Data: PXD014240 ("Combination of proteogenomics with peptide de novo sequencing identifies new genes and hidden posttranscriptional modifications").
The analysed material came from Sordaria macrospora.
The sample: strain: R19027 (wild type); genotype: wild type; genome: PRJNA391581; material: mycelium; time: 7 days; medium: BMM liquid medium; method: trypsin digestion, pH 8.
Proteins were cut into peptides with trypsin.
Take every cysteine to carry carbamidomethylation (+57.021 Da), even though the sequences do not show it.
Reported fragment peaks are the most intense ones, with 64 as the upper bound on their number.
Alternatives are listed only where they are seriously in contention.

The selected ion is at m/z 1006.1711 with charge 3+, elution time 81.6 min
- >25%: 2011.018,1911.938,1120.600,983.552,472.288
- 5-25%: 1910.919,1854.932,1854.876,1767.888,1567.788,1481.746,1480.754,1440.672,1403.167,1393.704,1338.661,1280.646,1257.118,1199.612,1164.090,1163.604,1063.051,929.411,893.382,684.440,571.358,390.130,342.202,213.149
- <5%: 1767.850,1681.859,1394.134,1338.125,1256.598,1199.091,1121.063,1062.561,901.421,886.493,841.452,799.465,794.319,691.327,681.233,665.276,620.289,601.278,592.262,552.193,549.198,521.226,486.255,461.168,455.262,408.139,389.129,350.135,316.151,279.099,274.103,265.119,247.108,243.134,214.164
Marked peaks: y18 (1911.938), y9 (983.552), y19 (2011.018), y4 (472.288), y10 (1120.600), y11 (1280.646), y14 (1567.788), b3 (342.202), y6 (684.440), y17 (1854.932), b8 (893.382), y16 (1767.888), y5 (571.358), y13 isotope (1481.746), int(EYD-H2O) (390.130), y12 (1393.704), y13 (1480.754), y22++ (1163.604), int(LE) (243.134), y24++ (1256.598), y23++ (1199.091), int(EYD) (408.139), b5 (620.289), int(YDA) (350.135), int(LEYD) (521.226), y20++ (1062.561), y7 (799.465), y8 (886.493), int(YD) (279.099), y4-NH3 (455.262), b6 (691.327), int(SDL) (316.151), y26-NH3++ (1394.134), int(DAS) (274.103), int(DASD) (389.129)
Sequences that fit:
1. VLEYDASDLVGSSLSSICHPSDIVPVTR, firm
PTMs: only the fixed ones; Molecular formula: C130H210N34O46S; Matched intensity: 76%; Backbone bonds with an ion: 20 of 27; From protein: White collar 1 protein (SMACR_03527, A0A8S8ZZF4); Protein positions: 598-625; Measured neutral mass: 3015.491 Da; Stretches of unproven order: V1-E3, S7-D8, S13-L14, P25-R28